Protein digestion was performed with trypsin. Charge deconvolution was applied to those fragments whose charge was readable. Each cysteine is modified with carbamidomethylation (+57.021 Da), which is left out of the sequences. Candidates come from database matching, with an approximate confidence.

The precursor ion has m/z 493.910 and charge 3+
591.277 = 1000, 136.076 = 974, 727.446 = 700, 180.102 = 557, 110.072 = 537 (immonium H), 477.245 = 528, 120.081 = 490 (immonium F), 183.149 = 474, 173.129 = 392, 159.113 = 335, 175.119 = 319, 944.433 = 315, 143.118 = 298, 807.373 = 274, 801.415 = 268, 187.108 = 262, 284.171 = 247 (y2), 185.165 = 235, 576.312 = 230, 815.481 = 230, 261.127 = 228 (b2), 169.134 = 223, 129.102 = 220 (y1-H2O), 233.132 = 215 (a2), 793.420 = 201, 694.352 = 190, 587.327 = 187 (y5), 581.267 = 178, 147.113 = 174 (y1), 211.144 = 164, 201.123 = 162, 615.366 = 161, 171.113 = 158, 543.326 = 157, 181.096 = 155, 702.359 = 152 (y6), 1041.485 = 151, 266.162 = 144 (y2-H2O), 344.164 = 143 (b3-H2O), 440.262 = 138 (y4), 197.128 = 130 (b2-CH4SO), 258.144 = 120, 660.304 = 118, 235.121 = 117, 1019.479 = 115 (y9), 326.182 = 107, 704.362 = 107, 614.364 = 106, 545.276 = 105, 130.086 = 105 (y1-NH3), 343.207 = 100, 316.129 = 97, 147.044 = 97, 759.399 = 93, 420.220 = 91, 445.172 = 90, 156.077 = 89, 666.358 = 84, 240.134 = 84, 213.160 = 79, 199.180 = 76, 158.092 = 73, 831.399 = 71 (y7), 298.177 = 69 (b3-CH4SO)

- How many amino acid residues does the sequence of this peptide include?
  The peptide is 13 residues long.

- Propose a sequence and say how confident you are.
  M[+15.9949]LTVSTEDFGVHK, almost certain

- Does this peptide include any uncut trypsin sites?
  No site was missed.

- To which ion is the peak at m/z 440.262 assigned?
  m/z 440.262 represents y4, namely the last 4 residues (GVHK), charge 1+.

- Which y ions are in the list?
  y1, y2, y4, y5, y6, y7 and y9.

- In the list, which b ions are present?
  b2.